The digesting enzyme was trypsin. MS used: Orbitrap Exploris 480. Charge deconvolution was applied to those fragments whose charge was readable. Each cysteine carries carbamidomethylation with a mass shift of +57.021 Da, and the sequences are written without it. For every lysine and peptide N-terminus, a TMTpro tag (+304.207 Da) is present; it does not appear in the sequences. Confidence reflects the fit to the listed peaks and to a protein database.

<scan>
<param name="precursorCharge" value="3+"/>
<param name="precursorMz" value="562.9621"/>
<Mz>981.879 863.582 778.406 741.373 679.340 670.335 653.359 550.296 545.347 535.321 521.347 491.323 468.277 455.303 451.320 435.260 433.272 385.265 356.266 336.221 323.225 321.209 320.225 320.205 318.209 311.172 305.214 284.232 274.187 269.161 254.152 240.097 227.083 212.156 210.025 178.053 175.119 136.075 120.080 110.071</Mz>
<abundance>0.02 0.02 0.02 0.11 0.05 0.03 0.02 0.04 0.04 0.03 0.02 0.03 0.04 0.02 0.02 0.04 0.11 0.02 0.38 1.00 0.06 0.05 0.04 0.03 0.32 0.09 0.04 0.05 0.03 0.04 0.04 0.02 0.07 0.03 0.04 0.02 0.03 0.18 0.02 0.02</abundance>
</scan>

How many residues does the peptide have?
11 residues in total.

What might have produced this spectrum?
QYGQQVEFEVR (high, 99%)

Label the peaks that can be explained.
120.080 [immonium F] | 136.075 [immonium Y] | 175.119 [y1] | 274.187 [y2] | 305.214 [cleaved tag] | 433.272 [b1] | 550.296 [y4] | 653.359 [b3] | 679.340 [y5] | 778.406 [y6]